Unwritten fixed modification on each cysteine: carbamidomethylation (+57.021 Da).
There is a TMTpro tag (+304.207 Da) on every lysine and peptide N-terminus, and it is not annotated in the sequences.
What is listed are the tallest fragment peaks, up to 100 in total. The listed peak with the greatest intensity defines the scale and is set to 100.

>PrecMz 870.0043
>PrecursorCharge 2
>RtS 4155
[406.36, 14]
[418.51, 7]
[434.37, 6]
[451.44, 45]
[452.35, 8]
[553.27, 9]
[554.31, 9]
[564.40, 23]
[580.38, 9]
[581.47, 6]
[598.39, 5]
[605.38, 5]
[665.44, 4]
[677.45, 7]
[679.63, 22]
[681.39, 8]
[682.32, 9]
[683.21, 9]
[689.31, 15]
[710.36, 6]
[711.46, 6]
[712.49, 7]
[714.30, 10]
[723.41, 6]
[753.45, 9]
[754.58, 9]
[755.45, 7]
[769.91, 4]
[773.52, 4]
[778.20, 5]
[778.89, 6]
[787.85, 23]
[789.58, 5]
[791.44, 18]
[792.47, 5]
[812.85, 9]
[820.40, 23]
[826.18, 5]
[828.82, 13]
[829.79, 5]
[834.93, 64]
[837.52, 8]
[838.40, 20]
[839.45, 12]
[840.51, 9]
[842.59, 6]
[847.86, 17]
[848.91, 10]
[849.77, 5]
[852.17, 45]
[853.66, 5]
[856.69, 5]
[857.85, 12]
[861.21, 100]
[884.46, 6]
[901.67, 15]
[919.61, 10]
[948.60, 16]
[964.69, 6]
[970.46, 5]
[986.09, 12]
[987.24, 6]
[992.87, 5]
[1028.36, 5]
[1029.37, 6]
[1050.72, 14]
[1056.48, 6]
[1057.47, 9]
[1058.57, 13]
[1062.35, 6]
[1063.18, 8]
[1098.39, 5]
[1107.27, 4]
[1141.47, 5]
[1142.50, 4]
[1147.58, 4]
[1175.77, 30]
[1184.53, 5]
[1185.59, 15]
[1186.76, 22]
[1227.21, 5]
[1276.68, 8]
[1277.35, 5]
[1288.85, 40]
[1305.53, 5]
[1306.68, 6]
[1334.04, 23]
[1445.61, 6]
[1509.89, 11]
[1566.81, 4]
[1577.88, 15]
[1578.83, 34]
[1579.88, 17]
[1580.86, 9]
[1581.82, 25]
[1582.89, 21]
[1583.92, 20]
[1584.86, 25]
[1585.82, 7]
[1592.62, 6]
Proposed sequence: TGPEMQNILK
How sure: very strong
Mods: only the fixed ones; Molecular formula: C64[13C]14H133N15[15N]4O22S; Matched intensity: 32%; Backbone bonds with an ion: 8 of 9; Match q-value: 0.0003; Neutral mass: 1737.994 Da; Order taken from the database: P3-E4
Ions assigned: y1 at 451.44, y2 at 564.40, y3 at 677.45, y4 at 791.44, y5 at 919.61, y6 at 1050.72, y8 at 1276.68, y9 at 1334.04, b1 at 406.36, b4 at 689.31, b5 at 820.40, b6 at 948.60, b8 at 1175.77, b9 at 1288.85, y1-NH3 at 434.37, p-H2O++ at 861.21, y1 13C at 452.35, y4 13C at 792.47

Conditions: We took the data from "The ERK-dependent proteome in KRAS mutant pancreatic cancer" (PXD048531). The sample derives from Homo sapiens. Experimental condition: material: cultured cells; health: pancreatic ductal adenocarcinoma (KRAS mutant); extract: total peptides (global proteome); multiplexed conditions: SCH772984 1 uM vs vehicle (DMSO), 1 h and 24 h; fraction: 8. The digesting enzyme was trypsin. How were the spectra acquired? On Orbitrap Fusion Lumos, using CID. The fragment scans are low resolution (about ±0.5 m/z).